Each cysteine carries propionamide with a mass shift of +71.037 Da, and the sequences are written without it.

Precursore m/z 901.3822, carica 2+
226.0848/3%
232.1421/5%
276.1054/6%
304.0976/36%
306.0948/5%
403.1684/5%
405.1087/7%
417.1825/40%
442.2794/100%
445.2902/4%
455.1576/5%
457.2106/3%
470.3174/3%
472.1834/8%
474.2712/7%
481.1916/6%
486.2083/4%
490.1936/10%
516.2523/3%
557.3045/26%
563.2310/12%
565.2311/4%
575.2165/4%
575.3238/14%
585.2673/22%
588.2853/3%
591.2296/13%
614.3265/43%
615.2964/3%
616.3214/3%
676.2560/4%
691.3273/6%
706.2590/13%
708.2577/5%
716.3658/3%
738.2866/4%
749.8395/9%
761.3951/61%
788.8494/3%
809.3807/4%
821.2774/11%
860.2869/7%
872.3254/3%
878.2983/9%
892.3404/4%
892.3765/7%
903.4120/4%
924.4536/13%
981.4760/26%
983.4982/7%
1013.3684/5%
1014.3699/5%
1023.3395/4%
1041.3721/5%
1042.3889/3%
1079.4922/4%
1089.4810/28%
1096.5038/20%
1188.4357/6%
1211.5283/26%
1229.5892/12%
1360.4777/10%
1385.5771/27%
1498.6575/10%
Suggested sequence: CELCDDGYFGDPLGR, probability 99%
Mods: only the fixed ones; Mass error: +2.8 ppm; Matched intensity: 73%; Bonds covered: 11 of 14; From protein: Laminin subunit gamma-1 (LAMC1, P11047); Residues: 804-818; Organism: Homo sapiens; Order taken from the database: C1-E2, P12-L13, G14-R15
Fragment annotation:
232.1421 y(2)
276.1054 a(2)
304.0976 b(2)
403.1684 internal LCD
405.1087 internal CDD
417.1825 b(3)
442.2794 y(4)
557.3045 y(5)
563.2310 a(4)
591.2296 b(4)
614.3265 y(6)
706.2590 b(5)
749.8395 y(13)++
761.3951 y(7)
821.2774 b(6)
860.2869 b(7)-H2O
878.2983 b(7)
892.3765 parent-H2O++
924.4536 y(8)
981.4760 y(9)
1013.3684 a(8)
1014.3699 a(8) isotope
1023.3395 b(8)-H2O
1041.3721 b(8)
1079.4922 y(10)-NH3
1096.5038 y(10)
1188.4357 b(9)
1211.5283 y(11)
1360.4777 b(11)
1385.5771 y(12)
1498.6575 y(13)

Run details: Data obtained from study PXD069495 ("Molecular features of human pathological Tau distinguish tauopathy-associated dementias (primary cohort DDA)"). This one is from Homo sapiens. Enzymatic digestion was performed using trypsin. Data acquired on timsTOF Pro.